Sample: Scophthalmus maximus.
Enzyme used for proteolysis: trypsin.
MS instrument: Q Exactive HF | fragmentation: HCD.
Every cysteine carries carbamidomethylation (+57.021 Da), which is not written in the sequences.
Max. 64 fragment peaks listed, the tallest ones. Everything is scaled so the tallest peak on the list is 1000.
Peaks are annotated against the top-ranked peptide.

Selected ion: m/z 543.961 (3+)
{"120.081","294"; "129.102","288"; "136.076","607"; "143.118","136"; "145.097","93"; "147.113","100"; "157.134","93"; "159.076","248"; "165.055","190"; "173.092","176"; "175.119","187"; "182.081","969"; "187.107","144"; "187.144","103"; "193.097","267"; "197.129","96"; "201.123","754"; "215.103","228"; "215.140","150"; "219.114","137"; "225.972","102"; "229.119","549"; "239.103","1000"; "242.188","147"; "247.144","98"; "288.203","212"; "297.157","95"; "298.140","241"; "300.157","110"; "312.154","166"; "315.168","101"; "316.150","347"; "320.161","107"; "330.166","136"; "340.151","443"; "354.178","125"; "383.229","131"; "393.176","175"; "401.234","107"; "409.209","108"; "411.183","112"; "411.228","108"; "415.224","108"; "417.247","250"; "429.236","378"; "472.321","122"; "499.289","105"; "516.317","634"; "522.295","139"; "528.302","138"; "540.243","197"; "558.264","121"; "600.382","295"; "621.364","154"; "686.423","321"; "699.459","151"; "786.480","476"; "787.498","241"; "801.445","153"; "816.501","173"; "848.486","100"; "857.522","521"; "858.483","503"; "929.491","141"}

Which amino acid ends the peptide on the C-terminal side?
Arginine (R).

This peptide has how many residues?
Its length is 16 residues.

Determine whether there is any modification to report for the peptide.
No, none.

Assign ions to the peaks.
175.12  y1
288.20  y2
417.25  y3
516.32  y4
686.42  y6
801.45  y7
401.23  y7(2+)
858.48  y8
929.49  y9
499.29  b5
157.13  a2

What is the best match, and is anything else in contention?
{"IANSLMAAGDGLVELR": 0.99}

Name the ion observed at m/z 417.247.
At m/z 417.247: y3, corresponding to the last 3 residues (ELR), charge 1+.

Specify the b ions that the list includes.
b5.

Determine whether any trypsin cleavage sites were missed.
No.